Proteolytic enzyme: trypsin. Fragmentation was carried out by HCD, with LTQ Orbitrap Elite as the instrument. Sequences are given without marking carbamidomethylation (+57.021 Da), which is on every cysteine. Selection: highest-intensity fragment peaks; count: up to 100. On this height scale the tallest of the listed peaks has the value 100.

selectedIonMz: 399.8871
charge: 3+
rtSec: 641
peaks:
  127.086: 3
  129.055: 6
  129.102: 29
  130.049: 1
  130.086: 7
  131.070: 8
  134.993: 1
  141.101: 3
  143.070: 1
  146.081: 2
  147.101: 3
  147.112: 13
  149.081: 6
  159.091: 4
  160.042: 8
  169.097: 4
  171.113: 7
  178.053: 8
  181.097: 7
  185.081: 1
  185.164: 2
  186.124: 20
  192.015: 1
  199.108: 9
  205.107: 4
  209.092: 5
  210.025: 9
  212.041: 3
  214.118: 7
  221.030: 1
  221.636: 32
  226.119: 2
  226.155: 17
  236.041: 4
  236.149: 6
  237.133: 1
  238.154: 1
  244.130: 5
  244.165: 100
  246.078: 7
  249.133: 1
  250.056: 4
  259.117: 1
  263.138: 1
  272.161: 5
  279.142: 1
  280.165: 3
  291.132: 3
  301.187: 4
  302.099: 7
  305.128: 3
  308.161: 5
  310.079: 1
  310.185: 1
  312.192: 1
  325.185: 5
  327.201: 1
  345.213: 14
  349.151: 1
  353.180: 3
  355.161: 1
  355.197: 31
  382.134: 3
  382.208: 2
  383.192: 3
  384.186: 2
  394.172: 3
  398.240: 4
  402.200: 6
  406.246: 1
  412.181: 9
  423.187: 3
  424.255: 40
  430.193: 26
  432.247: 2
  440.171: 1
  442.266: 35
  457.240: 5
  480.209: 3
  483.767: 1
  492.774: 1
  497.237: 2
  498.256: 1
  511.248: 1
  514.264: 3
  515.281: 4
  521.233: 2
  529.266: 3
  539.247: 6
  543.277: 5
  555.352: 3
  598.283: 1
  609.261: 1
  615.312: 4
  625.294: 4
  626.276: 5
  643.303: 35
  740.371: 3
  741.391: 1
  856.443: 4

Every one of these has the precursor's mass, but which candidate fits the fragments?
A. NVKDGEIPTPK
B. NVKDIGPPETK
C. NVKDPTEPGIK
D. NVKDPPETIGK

NVKDGEIPTPK, choice A.

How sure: 99%
Peak assignments:
  129.102 y1-H2O
  130.086 y1-NH3
  147.112 y1
  171.113 int. PT-CO
  181.097 int. PT-H2O
  186.124 a2
  199.108 int. PT
  214.118 b2
  221.636 y4++
  226.155 y2-H2O
  244.130 int. KD
  244.165 y2
  302.099 int. DGE
  312.192 int. IPT
  325.185 b3-NH3
  327.201 y3-H2O
  345.213 y3
  424.255 y4-H2O
  430.193 int. KDGE
  442.266 y4
  457.240 b4
  483.767 y9-H2O++
  492.774 y9++
  497.237 b5-NH3
  514.264 b5
  555.352 y5
  615.312 a6
  625.294 b6-H2O
  626.276 b6-NH3
  643.303 b6
  856.443 y8